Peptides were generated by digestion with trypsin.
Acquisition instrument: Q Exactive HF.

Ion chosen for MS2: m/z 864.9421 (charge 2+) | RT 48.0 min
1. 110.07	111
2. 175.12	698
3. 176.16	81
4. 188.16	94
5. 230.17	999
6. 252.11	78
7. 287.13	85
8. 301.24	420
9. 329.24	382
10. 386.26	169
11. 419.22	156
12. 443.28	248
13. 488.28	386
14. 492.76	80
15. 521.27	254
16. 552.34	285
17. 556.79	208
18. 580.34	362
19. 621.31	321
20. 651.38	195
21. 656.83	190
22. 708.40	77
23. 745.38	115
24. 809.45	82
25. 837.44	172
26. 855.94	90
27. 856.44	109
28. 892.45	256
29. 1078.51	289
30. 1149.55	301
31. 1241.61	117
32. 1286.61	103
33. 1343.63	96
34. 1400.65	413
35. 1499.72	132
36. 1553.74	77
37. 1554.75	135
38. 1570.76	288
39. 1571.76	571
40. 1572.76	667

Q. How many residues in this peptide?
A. Peptide length = 15 residues.

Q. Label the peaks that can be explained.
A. 175.12 -> y1+, 488.28 -> y4+, 745.38 -> y7+, 892.45 -> y8+, 1078.51 -> y10+, 1149.55 -> y11+, 1286.61 -> y12+, 1343.63 -> y13+, 1400.65 -> y14+, 329.24 -> b1+, 386.26 -> b2+, 443.28 -> b3+, 580.34 -> b4+, 651.38 -> b5+, 708.40 -> b6+, 837.44 -> b7+, 419.22 -> b7++, 492.76 -> b8++, 521.27 -> b9++, 556.79 -> b10++, 1241.61 -> b11+, 621.31 -> b11++, 656.83 -> b12++, 287.13 -> y2-NH3+, 301.24 -> a1+, 552.34 -> a4+, 809.45 -> a7+, 855.94 -> precursor-H2O++, 252.11 -> internal-GGH, 110.07 -> Imm-H, 230.17 -> whole tag, 856.44 -> precursor-H2O++ 13C

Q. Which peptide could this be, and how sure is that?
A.
#1 (+229.16)-VGGHAGEFGAEALER	near certain

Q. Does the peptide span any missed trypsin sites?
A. Missed cleavages: none.

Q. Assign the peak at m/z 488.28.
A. The peak at m/z 488.28 comes from y4+, that is, the last 4 residues (ALER), charge 1+.

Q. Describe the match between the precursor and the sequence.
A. Expected m/z 864.9470; deviation -5.6 ppm.

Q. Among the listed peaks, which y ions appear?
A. y1, y4, y7, y8, y10, y11, y12, y13 and y14.